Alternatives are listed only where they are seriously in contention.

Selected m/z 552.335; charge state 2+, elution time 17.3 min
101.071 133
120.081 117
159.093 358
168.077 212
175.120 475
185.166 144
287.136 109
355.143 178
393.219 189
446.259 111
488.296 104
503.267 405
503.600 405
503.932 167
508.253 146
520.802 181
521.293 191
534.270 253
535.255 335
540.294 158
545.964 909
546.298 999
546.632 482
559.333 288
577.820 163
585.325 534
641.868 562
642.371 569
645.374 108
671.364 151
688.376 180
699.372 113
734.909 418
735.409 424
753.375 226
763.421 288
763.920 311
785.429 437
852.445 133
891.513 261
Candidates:
1) VIFVNKLDR, probable
Calculated mass: 1102.6499 Da
Explained intensity: 10%
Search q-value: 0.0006
From protein: Elongation factor G (DEACI_2069, A0A8S0VWZ4)
Protein positions: 130-138
Taxon: Acididesulfobacillus acetoxydans
Stretches of unproven order: V1-I2, F3-V4, N5-D8
Annotated peaks: 175.120 = y1, 645.374 = y5, 891.513 = y7, 446.259 = y7 2+, 185.166 = a2, 120.081 = F immonium
Looks chimeric with: QGWLERVPEAANRK (3+), giving 488.296 = y4, 559.333 = y5, 688.376 = y6, 785.429 = y7

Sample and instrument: In terms of species, the sample is from Acididesulfobacillus acetoxydans. Conditions of this sample: strain: DSM 29876; material: cells; medium: anoxic basal medium with glycerol and yeast extract; time: mid-exponential phase; treatment: nitrate as electron acceptor (20 mM nitrate). Cleaved with trypsin. Mass spectrometer Orbitrap Exploris 480, fragmentation HCD.